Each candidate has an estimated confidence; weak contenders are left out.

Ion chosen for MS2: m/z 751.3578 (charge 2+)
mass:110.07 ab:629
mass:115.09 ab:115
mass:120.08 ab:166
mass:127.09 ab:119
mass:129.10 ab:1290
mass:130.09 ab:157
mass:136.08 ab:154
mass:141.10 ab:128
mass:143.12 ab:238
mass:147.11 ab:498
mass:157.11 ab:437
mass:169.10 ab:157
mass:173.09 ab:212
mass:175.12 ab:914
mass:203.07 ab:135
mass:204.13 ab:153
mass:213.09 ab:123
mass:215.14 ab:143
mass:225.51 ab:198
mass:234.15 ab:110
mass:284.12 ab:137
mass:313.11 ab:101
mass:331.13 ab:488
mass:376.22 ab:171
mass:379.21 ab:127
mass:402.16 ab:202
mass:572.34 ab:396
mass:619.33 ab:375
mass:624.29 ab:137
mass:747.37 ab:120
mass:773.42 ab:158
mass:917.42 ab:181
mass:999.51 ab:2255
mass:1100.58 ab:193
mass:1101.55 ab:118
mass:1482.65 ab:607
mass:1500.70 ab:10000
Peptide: SDQATPESNPVTQK
Reliability: 0.99
PTMs: none
Theoretical neutral mass: 1500.7056 Da
Precursor mass error: -3.0 ppm
Explained intensity: 27%
Bond coverage: 8 of 13
Protein match: Zinc finger ZZ-type and EF-hand domain-containing protein 1 (Zzef1, Q5SSH7)
Location: 2516-2529
Organism: Mus musculus
Precursor neutral mass: 1500.701 Da
Stretches of unproven order: S1-D2, P6-E7, S8-N9, P10-V11, T12-Q13
Assigned peaks:
mass:110.07 ab:629 ion:unassigned
mass:115.09 ab:115 ion:unassigned
mass:120.08 ab:166 ion:unassigned
mass:127.09 ab:119 ion:unassigned
mass:129.10 ab:1290 ion:y1-18
mass:130.09 ab:157 ion:y1-17
mass:136.08 ab:154 ion:unassigned
mass:141.10 ab:128 ion:unassigned
mass:143.12 ab:238 ion:unassigned
mass:147.11 ab:498 ion:y1
mass:157.11 ab:437 ion:unassigned
mass:169.10 ab:157 ion:unassigned
mass:173.09 ab:212 ion:unassigned
mass:175.12 ab:914 ion:unassigned
mass:203.07 ab:135 ion:b2
mass:204.13 ab:153 ion:unassigned
mass:213.09 ab:123 ion:unassigned
mass:215.14 ab:143 ion:unassigned
mass:225.51 ab:198 ion:unassigned
mass:234.15 ab:110 ion:unassigned
mass:284.12 ab:137 ion:unassigned
mass:313.11 ab:101 ion:b3-18
mass:331.13 ab:488 ion:b3
mass:376.22 ab:171 ion:y3
mass:379.21 ab:127 ion:unassigned
mass:402.16 ab:202 ion:b4
mass:572.34 ab:396 ion:y5
mass:619.33 ab:375 ion:unassigned
mass:624.29 ab:137 ion:unassigned
mass:747.37 ab:120 ion:unassigned
mass:773.42 ab:158 ion:y7
mass:917.42 ab:181 ion:unassigned
mass:999.51 ab:2255 ion:y9
mass:1100.58 ab:193 ion:unassigned
mass:1101.55 ab:118 ion:unassigned
mass:1482.65 ab:607 ion:unassigned
mass:1500.70 ab:10000 ion:unassigned

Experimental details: Source organism: Mus musculus. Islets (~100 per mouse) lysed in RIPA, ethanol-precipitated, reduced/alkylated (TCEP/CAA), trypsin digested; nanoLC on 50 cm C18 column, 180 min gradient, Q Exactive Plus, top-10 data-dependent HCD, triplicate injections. The protease here was trypsin. The software merged each recognised isotope cluster into one peak at charge 1.